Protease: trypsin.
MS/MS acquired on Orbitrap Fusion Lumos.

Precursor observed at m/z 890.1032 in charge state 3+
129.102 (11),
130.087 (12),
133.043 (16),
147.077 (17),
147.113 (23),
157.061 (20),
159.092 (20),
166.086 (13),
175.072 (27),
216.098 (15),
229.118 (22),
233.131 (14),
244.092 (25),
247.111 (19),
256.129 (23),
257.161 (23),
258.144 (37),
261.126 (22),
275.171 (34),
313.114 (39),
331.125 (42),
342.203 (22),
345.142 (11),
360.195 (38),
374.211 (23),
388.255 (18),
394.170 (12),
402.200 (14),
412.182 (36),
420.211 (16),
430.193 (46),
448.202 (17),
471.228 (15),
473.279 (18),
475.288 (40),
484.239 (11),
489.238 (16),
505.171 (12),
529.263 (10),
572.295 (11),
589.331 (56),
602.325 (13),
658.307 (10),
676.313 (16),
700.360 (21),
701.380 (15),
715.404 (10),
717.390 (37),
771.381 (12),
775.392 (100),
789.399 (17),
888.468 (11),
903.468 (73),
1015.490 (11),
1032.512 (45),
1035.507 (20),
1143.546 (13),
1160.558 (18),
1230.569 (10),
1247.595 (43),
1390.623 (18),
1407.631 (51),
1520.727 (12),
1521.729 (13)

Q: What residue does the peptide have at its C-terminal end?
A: Lysine (K).

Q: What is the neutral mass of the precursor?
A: Subtract 1.00728 from the m/z and multiply the result by 3: 2667.288 Da.

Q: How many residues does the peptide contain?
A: Residue count: 23.

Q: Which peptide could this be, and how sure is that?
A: {"SSSSVVELVM(ox)LLC(cam)SQEWQNSIQK": "99%"}

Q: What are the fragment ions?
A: 147.113 y1; 275.171 y2; 388.255 y3; 475.288 y4; 589.331 y5; 717.390 y6; 903.468 y7; 1032.512 y8; 1247.595 y10; 1407.631 y11; 1520.727 y12; 175.072 b2; 448.202 b5; 676.313 b7; 789.399 b8; 888.468 b9; 1035.507 b10; 129.102 y1-H2O; 130.087 y1-NH3; 257.161 y2-H2O; 258.144 y2-NH3; 700.360 y6-NH3; 1015.490 y8-NH3; 1143.546 y9-NH3; 1230.569 y10-NH3; 157.061 b2-H2O; 244.092 b3-H2O; 331.125 b4-H2O; 430.193 b5-H2O; 529.263 b6-H2O; 658.307 b7-H2O; 771.381 b8-H2O; 147.077 a2; 420.211 a5; 216.098 internal SQ; 229.118 internal VE; 233.131 internal M(ox)L-CO; 247.111 internal VM(ox); 261.126 internal M(ox)L; 342.203 internal VEL; 345.142 internal SQE; 360.195 internal LVM(ox); 374.211 internal M(ox)LL; 473.279 internal LVM(ox)L; 489.238 internal ELVM(ox); 505.171 internal C(cam)SQE; 133.043 immonium C(cam); 159.092 immonium W; 1521.729 y12 isotope

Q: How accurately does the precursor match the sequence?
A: The expected m/z is 890.1034, making the error -0.2 ppm.

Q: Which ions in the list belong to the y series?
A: y1, y2, y3, y4, y5, y6, y7, y8, y10, y11 and y12.